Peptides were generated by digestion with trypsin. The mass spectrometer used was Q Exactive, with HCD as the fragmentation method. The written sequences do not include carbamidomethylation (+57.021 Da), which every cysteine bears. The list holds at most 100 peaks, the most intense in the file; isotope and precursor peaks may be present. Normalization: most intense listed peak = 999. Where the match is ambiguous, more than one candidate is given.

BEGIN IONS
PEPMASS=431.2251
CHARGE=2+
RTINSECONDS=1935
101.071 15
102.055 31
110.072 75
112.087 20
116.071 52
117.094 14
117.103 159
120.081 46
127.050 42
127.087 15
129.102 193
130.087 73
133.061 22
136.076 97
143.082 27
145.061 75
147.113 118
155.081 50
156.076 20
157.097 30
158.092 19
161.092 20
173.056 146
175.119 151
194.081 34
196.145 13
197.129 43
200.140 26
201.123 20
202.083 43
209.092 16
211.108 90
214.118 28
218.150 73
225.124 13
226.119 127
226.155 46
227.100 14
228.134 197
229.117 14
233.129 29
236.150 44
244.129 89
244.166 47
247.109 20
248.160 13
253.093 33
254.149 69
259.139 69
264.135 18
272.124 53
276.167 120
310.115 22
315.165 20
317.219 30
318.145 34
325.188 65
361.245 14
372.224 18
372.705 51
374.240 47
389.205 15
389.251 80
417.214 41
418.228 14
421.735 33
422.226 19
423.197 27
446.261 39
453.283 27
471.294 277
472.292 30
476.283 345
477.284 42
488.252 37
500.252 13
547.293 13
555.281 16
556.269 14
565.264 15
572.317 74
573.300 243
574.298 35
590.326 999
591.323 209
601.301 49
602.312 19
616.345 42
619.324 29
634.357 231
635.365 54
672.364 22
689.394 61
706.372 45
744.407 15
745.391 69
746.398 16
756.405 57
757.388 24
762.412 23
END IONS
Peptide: DGVNSLTR (0.99)
Formula: C34H60N12O14 | Intensity explained: 45% | Cleavages seen: 6 of 7 | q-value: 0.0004 | Residues whose order the peaks leave open: D1-G2
Fragment ions: 112.087 [imm. R-NH3], 129.102 [GV-CO internal], 145.061 [a2], 157.097 [GV internal], 158.092 [y1-NH3], 173.056 [b2], 175.119 [y1], 201.123 [SL internal], 202.083 [NS internal], 214.118 [VN internal], 244.129 [a3], 259.139 [y2-NH3], 272.124 [b3], 276.167 [y2], 315.165 [NSL internal], 372.224 [y3-NH3], 389.251 [y3], 476.283 [y4], 477.284 [y4 iso1], 572.317 [y5-H2O], 573.300 [y5-NH3], 590.326 [y5], 672.364 [y6-NH3], 689.394 [y6]
Likely also present: VQYPGVAK, 2+, precursor 431.25. Ions: 147.113 [y1], 218.150 [y2], 228.134 [b2], 317.219 [y3], 374.240 [y4], 471.294 [y5], 488.252 [b4], 634.357 [y6], 762.412 [y7]